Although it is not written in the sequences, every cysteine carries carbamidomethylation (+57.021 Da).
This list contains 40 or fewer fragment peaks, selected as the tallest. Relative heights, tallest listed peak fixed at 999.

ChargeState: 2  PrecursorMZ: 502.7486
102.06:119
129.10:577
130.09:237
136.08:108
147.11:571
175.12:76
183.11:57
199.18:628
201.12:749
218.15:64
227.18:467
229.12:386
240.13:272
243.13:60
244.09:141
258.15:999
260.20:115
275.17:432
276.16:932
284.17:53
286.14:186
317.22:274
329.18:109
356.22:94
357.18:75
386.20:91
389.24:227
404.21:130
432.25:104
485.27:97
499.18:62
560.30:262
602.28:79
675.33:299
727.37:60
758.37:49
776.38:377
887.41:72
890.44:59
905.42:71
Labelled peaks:
- y(1) +K, 147.11
- y(2) +I, 260.20
- y(3) +G, 317.22
- y(4) +D, 432.25
- y(6) +GA, 560.30
- y(7) +N[+0.9840], 675.33
- y(8) +T, 776.38
- y(9) +E, 905.42
- b(2) +VE, 229.12
- y(1)-H2O, 129.10
- y(1)-NH3, 130.09
- y(5)-H2O, 485.27
- y(8)-H2O, 758.37
- y(9)-H2O, 887.41
- a(2), 201.12
- int N[+0.9840]GA, 244.09
- int DGI, 286.14
- int ADGI, 357.18
- Imm-E, 102.06
Possible peptides:
1) VETN[+0.9840]GADGIK (prob. 99%)
Elemental formula: C41H69N11O18
Precursor error: +0.4 ppm
Backbone bonds with an ion: 8 of 9
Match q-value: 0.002
Source protein: Phosphoenolpyruvate-dependent sugar phosphotransferase system, EIIA 2 (fruA, D5RB98)
Position in protein: 205-214
Measured neutral mass: 1003.483 Da
Order taken from the database: G5-A6

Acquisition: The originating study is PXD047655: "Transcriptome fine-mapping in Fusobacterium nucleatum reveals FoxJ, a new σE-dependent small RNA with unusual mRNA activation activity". Sample: Fusobacterium nucleatum subsp. nucleatum ATCC 23726. Conditions of this sample: strain: ATCC 23726; material: cells; genome: NZ_CP028109.1. The sample was digested using trypsin. Recorded with HCD fragmentation (instrument: Orbitrap Fusion).